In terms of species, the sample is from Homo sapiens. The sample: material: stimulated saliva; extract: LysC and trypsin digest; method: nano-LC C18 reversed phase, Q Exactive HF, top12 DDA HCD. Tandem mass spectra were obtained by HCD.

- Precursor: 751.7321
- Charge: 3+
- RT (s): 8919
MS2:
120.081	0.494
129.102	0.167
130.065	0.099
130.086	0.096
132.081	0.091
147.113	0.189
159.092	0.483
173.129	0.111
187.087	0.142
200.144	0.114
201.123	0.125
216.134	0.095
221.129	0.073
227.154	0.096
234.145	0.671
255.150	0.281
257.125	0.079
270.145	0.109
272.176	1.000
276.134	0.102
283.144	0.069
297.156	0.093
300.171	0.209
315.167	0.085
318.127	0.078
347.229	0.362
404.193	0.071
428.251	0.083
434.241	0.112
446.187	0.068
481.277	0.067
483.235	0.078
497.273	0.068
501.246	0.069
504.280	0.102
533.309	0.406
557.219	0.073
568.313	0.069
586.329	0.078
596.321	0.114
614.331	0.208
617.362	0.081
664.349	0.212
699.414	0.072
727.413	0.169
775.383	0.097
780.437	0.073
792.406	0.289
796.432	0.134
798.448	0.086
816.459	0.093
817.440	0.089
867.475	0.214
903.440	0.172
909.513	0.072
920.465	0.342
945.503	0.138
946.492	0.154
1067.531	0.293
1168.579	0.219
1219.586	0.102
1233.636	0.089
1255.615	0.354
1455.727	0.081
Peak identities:
147.113 → y1 +K
234.145 → y2 +S
347.229 → y3 +I
533.309 → y4 +W
664.349 → y5 +M
792.406 → y6 +Q
920.465 → y7 +Q
1067.531 → y8 +F
1168.579 → y9 +T
1255.615 → y10 +S
1455.727 → y12 +SL
300.171 → b2 +WI
501.246 → b5 +GGS
614.331 → b6 +I
727.413 → b7 +L
798.448 → b8 +A
129.102 → y1-H2O
130.086 → y1-NH3
216.134 → y2-H2O
775.383 → y6-NH3
903.440 → y7-NH3
483.235 → b5-H2O
596.321 → b6-H2O
780.437 → b8-H2O
867.475 → b9-H2O
272.176 → a2
173.129 → internal-SI-CO
201.123 → internal-SI
257.125 → internal-QQ
276.134 → internal-FQ
315.167 → internal-IGGS
318.127 → internal-MW
404.193 → internal-FQQ
446.187 → internal-QMW
120.081 → immonium F
159.092 → immonium W
Top hit: WIGGSILASLSTFQQMWISK
P(correct): 0.99
Mods: none
Calculated monoisotopic mass: 2252.1664 Da
Bond coverage: 15 of 19
Measured neutral mass: 2252.174 Da
Residues the ladder does not order: W1-I2, G3-S5, S9-L10
Looks chimeric with: QLQQIQGLISSIEAQLSELR, charge 3, m/z 752.09; its peaks: y4 504.280, y5 617.362, b7 796.432, y7 816.459, b8 909.513, y8 945.503